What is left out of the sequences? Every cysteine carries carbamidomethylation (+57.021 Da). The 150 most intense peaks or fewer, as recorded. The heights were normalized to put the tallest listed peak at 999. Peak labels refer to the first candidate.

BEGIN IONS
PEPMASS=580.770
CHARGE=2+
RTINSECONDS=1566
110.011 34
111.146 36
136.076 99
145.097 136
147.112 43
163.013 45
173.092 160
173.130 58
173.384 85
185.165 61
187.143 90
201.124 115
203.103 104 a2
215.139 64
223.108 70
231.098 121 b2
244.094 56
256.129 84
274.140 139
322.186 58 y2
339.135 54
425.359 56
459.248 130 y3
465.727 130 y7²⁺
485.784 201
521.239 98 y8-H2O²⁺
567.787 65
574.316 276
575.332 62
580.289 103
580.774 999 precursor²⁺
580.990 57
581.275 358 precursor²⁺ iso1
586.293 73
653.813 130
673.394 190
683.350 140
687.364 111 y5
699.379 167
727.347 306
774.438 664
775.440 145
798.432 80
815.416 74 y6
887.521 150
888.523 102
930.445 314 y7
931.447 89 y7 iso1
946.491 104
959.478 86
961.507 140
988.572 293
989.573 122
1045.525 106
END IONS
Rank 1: TEDQLDHFR - 99%
Mods: none; Elemental formula: C49H73N15O18; Calculated mass: 1159.5258 Da; Bonds covered: 5 of 8; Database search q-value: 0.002; Observed mass: 1159.525 Da; Termini: one end was not made by the enzyme; Residues the ladder does not order: T1-E2, L5-D6, F8-R9

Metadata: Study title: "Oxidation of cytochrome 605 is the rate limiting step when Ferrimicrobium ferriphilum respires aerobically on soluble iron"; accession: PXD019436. The sample material stems from Ferrimicrobium acidiphilum DSM 19497. The sample: strain: DSM 19497; material: cells. Proteolysis: trypsin. Instrument and fragmentation method: Orbitrap Fusion, HCD.